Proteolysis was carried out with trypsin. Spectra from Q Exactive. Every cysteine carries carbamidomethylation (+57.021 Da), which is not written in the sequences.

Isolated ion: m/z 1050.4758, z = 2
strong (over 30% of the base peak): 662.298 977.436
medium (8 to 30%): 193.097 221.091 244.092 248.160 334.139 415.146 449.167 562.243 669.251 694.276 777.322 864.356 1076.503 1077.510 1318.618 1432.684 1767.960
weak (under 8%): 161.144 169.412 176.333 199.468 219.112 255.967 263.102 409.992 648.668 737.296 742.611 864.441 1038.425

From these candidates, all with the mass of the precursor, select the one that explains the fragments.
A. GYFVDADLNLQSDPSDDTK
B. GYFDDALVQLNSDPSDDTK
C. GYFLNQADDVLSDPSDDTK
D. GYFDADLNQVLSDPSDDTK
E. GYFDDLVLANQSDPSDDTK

D = GYFDADLNQVLSDPSDDTK. The number of matched b and y ions is 5 for A, 7 for B, 7 for C, 9 for D and 5 for E.

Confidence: 99%
Annotated peaks: a2 at 193.097, b2 at 221.091, y2 at 248.160, internal FD at 263.102, internal FDA at 334.139, internal DPSD at 415.146, internal FDAD at 449.167, y6 at 662.298, b6 at 669.251, y7 at 777.322, y8 at 864.356, y9 at 977.436, y10 at 1076.503, y12 at 1318.618